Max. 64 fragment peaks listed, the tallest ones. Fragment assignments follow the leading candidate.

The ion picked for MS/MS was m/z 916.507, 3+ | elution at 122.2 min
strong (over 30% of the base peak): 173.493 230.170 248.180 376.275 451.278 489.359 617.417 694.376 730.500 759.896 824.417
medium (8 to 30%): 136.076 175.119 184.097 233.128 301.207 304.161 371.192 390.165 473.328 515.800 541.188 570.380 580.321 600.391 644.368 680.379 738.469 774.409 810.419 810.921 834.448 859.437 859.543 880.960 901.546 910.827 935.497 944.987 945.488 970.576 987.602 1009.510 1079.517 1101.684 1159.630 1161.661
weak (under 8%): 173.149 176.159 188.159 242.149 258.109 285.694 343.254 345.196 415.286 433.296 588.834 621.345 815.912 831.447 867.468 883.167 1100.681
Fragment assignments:
- y1, 376.275
- y2, 489.359
- y3, 617.417
- y4, 730.500
- y5, 859.543
- y6, 987.602
- y7, 1100.681
- b1, 301.207
- b4, 901.546
- b4++, 451.278
- b5++, 515.800
- b6, 1159.630
- b6++, 580.321
- b7++, 694.376
- b8++, 759.896
- b9++, 824.417
- b10++, 880.960
- b11++, 944.987
- b12++, 1009.510
- y3-NH3, 600.391
- y6-NH3, 970.576
- parent-NH3+++, 910.827
- internal-IQ, 242.149
- internal-QE, 258.109
- internal-EIQ, 371.192
- intact tag, 230.170
- b11++ isotope, 945.488
- y7 isotope, 1101.684
Match: [+229.1629]-AQK[+229.1629]DEEK[+100.0160]MEIQEIQLK[+229.1629] (confidence 0.90)
Mods: a TMT 6/10/11-plex tag on the N-terminus, a TMT 6/10/11-plex tag on K3, succinylation on K7 and a TMT 6/10/11-plex tag on K16; Calculated mass: 2746.5031 Da; Explained intensity: 66%

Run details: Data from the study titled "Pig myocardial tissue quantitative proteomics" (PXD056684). The sample analysed here came from Sus scrofa domesticus. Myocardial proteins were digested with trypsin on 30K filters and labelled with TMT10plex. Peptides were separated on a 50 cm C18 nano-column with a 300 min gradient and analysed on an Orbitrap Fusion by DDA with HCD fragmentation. Sample details: strain: Large White; material: myocardial tissue. The digest was prepared with trypsin. Data were collected with HCD fragmentation on Orbitrap Fusion.